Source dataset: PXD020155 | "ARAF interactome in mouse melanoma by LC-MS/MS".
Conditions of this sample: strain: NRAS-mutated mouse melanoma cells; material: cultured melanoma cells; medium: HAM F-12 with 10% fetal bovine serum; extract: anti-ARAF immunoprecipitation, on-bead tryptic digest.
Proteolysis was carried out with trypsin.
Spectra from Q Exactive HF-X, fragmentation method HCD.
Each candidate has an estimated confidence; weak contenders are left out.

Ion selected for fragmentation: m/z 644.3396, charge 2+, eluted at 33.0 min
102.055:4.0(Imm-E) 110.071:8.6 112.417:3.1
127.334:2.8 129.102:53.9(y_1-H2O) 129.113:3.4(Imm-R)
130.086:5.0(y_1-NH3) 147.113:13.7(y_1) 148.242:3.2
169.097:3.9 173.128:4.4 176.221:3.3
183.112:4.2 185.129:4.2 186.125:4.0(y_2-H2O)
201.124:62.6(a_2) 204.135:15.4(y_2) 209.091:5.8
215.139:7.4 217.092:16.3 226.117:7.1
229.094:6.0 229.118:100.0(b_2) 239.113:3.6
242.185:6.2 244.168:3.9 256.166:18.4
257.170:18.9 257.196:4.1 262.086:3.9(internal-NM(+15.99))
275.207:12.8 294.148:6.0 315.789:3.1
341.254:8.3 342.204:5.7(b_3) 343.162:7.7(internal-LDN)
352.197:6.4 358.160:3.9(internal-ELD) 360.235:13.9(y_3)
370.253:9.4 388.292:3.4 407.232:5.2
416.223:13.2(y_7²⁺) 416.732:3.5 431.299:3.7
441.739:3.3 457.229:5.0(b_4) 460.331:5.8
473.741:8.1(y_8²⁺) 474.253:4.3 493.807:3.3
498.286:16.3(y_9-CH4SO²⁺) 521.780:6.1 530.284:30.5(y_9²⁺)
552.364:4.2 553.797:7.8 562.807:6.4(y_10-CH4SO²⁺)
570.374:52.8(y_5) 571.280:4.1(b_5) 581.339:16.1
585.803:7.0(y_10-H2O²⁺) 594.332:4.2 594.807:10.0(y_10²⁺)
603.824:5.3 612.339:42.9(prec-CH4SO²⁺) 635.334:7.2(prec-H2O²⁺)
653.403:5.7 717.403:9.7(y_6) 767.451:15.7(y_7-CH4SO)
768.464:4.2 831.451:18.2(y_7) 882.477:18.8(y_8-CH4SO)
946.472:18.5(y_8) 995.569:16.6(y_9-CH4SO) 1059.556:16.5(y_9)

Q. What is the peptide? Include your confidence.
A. VELDNM(+15.99)PLRGK [very high]

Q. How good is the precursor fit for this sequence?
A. From the calculated m/z, 644.3399, an error of -0.5 ppm follows.